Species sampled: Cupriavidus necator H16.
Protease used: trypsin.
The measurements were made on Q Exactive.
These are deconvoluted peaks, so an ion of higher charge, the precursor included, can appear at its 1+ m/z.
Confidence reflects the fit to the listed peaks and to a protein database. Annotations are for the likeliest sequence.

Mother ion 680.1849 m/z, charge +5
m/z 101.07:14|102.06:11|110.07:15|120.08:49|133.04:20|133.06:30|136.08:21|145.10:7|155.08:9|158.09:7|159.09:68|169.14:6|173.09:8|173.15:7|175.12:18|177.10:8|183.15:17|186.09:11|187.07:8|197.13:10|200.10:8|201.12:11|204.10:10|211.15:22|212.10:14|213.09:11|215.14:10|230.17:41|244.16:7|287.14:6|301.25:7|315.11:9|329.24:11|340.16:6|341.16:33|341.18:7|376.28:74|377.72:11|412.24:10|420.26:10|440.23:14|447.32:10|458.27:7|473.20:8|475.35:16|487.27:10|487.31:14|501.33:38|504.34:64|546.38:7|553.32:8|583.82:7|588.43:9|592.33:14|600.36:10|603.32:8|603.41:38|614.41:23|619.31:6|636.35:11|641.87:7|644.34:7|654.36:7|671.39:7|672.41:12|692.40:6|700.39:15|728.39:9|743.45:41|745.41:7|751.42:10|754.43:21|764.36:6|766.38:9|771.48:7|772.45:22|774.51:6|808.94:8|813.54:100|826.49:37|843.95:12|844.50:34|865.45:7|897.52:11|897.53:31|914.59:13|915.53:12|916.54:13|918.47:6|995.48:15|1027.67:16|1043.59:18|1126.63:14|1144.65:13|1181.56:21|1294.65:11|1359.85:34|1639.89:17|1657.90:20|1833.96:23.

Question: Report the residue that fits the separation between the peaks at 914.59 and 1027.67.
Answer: The residue matching the gap of 113.08 is leucine or isoleucine (L/I), residue mass 113.08.

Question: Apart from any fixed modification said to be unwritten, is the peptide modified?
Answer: Yep: a TMT 6/10/11-plex tag on the N-terminus, carbamidomethylation on C17 and a TMT 6/10/11-plex tag on K28.

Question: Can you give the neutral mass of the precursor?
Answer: 3395.888 Da = 5 × (m/z − 1.00728).

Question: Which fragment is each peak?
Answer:
813.54 y5
376.28 y1
159.09 W immonium
504.34 y2
743.45 b5
230.17 cleaved tag
603.41 y3
501.33 b3
826.49 b6-H2O
844.50 b6
341.16 PGW internal
614.41 b4
211.15 PL internal
133.04 C(cam) immonium
1657.90 b15
1043.59 b8
183.15 PL-CO internal
1639.89 b15-H2O
1027.67 y7
101.07 Q immonium
487.31 y2-NH3
440.23 PGWV internal
1126.63 b9-H2O
914.59 y6
1144.65 b9
916.54 b7 iso1
915.53 b7
329.24 b1
102.06 E immonium
186.09 AN internal
201.12 VT internal
897.52 b7-H2O
215.14 LT internal
197.13 LT-H2O internal
155.08 PG internal
315.11 C(cam)PG internal
200.10 AQ internal
173.09 TA internal
553.32 PGWVL internal
158.09 AN-CO internal
145.10 TA-CO internal
301.25 a1
654.36 PGWVLT internal
244.16 y2-NH3^2+
287.14 QTG internal

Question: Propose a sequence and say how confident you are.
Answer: (tmt)-VTALETAQTGVTANAIC(cam)PGWVLTPLVQK(tmt)
Estimated confidence: 0.99

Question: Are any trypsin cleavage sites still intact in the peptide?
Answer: Missed sites: 0.

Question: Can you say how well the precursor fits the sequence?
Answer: Using the theoretical m/z of 680.1851, one obtains an error of -0.3 ppm.